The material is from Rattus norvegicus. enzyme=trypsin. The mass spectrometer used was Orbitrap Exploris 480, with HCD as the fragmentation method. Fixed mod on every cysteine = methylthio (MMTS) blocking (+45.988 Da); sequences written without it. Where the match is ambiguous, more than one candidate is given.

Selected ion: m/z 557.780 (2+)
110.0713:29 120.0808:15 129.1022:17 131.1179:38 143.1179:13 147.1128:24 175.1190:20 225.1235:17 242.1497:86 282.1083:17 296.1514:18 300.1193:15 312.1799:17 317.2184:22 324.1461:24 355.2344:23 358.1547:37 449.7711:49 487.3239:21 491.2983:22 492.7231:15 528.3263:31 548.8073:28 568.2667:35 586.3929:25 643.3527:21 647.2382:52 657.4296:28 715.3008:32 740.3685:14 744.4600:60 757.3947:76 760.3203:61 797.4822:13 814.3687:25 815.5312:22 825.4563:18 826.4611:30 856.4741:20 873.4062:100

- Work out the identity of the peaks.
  {"110.0713": "immonium H", "175.1190": "y1", "225.1235": "b2-NH3", "242.1497": "b2", "312.1799": "y2", "355.2344": "b3", "492.7231": "y8-NH3²⁺", "647.2382": "y5", "760.3203": "y6", "873.4062": "y7"}

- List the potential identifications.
  LQLLCGEHR (0.99)
Apparently also in the isolation window: HWPFM[Oxidation]VVNDAGRPK, charge 3, m/z 557.28; its peaks: y1 147.1128, b2 324.1461, y5 528.3263, b4 568.2667, y6 643.3527, b5 715.3008, y7 757.3947, b6 814.3687